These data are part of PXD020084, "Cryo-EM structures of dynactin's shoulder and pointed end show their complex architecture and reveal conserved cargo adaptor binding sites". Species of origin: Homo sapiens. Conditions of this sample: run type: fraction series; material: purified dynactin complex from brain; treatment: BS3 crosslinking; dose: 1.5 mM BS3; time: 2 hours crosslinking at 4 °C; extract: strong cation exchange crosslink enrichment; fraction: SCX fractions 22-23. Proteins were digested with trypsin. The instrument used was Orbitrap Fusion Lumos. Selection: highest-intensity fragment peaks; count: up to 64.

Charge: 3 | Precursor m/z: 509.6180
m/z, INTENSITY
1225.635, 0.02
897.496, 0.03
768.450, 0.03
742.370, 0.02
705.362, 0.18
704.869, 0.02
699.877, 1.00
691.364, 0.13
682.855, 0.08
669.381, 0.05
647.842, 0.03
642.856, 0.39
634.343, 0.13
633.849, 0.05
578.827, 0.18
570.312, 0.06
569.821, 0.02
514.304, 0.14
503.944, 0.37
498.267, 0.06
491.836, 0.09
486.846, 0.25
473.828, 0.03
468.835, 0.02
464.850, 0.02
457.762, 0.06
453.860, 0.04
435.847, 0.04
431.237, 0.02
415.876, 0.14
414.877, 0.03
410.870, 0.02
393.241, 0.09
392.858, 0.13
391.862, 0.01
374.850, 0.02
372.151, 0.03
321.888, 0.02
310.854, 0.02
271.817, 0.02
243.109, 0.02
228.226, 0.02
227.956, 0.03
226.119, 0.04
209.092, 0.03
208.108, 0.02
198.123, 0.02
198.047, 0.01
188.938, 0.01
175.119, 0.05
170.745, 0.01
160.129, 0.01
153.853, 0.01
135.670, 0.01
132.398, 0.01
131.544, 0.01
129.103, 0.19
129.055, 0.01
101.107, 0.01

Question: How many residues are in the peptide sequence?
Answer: It has 12 residues.

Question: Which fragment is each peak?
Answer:
699.877 y11^2
642.856 y10^2
503.944 p-NH3^3
578.827 y9^2
514.304 y8^2
691.364 y11-NH3^2
634.343 y10-NH3^2
393.241 y6^2
570.312 y4-NH3
457.762 y7^2
175.119 y1
633.849 y10-H2O^2
669.381 y5-NH3
226.119 b2-NH3
372.151 internal NQE
768.450 y6-NH3
897.496 y7-NH3
569.821 y9-H2O^2
243.109 internal NQ
742.370 b6
431.237 y3
101.107 a1

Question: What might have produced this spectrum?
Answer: KNQELEVVRQQR
Match confidence: high, 99%
Also possible: -